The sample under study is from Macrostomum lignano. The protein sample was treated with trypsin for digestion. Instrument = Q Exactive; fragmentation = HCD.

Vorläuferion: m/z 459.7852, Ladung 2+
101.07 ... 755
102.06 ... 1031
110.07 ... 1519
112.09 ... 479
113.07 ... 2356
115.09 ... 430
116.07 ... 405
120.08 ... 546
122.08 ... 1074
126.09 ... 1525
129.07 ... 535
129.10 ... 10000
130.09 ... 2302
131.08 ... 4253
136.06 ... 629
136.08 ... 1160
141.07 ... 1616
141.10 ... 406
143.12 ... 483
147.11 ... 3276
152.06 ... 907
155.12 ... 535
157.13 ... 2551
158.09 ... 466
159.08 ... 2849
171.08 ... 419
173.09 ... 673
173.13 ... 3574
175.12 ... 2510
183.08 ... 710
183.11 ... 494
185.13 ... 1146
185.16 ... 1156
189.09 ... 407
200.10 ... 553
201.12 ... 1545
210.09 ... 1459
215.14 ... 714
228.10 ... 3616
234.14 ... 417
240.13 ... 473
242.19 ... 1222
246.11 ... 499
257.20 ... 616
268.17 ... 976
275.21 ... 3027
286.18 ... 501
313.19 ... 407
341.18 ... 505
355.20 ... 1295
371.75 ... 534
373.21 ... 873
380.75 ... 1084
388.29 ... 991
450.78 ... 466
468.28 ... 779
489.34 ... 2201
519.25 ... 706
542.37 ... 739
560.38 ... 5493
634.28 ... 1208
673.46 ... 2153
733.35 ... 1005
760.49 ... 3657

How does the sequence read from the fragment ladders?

The precursor ion (m/z 459.7852, charge 2+) has a neutral mass of 917.556 Da.

y ladder as read from the C-terminus, with water plus a proton (19.018) as the base:
y1 147.11: +128.09 = K
y2 275.21: +128.10 = K
y3 388.29: +113.08 = L/I
y4 489.34: +101.05 = T
y5 560.38: +71.04 = A
y6 673.46: +113.08 = L/I
y7 760.49: +87.03 = S
Delta mass, final y ion to intact peptide (MH+): 158.07 = a gap that could be A + S, or G + T

b series read N-terminus first; origin at a proton (1.007):
b2 159.08: +158.07 = a gap that could be A + S, or G + T
b3 246.11: +87.03 = S

Partial sequence: <gap 158.07>SLATLKK. L = Leu or Ile.

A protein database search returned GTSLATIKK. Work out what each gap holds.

158.07 Da is GT, whose residues add up to 158.069.
Peptide mass: 917.555 Da (calculated).

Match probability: 0.99
Assignments: 147.11 = y1; 275.21 = y2; 388.29 = y3; 489.34 = y4; 560.38 = y5; 673.46 = y6; 760.49 = y7; 380.75 = y7²⁺; 159.08 = b2; 246.11 = b3; 129.10 = y1-H2O; 130.09 = y1-NH3; 257.20 = y2-H2O; 542.37 = y5-H2O; 371.75 = y7-H2O²⁺; 141.07 = b2-H2O; 228.10 = b3-H2O; 341.18 = b4-H2O; 131.08 = a2; 450.78 = p-H2O²⁺; 157.13 = int LA-CO; 171.08 = int TS-H2O; 173.09 = int AT; 173.13 = int SL-CO; 183.11 = int SL-H2O; 185.13 = int LA; 189.09 = int TS; 201.12 = int SL; 215.14 = int TI; 242.19 = int IK; 268.17 = int LAT-H2O; 286.18 = int LAT; 373.21 = int TSLA